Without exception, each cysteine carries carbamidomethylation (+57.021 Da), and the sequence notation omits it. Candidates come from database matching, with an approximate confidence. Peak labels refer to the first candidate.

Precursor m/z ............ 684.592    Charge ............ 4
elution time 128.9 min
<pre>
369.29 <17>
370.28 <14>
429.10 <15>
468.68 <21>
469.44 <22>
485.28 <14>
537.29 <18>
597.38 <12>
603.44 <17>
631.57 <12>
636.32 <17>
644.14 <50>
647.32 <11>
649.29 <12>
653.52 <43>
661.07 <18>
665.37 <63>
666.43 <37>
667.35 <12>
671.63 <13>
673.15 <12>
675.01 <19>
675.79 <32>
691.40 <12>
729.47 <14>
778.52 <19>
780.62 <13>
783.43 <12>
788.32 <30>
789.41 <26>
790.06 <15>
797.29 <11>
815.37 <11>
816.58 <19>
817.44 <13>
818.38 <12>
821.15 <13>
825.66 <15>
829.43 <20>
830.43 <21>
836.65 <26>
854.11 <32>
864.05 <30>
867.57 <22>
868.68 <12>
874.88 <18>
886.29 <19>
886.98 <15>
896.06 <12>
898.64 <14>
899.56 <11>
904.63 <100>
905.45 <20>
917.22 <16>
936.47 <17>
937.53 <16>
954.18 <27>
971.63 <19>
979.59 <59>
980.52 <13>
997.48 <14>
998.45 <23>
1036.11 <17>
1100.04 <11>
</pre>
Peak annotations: 537.29 [y4] | 665.37 [y5 +Q] | 778.52 [y6 +I] | 661.07 [y10++] | 854.11 [y13++ +EQE] | 904.63 [y14++ +T] | 954.18 [y15++ +V] | 829.43 [b8] | 979.59 [b17++] | 653.52 [b17+++] | 1036.11 [b18++ +I] | 1100.04 [b19++ +Q] | 788.32 [b20+++ +Y] | 864.05 [b22+++ +VQ] | 644.14 [b12++ or b6]
Suggested sequence: IDKDGDGQVTEQELKDWIQYVQK
Confidence in the match: near certain
Other possibilities: nothing close
Modified residues: none; Monoisotopic mass: 2734.3450 Da; Backbone bonds with an ion: 9 of 22; Precursor neutral mass: 2734.339 Da

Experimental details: The sample was sourced from Magallana gigas. The sample: material: gill mitochondria; extract: phosphoprotein-enriched mitochondrial proteins. Digested with trypsin. The experiment used CID for fragmentation. The fragment scans are low resolution (about ±0.5 m/z).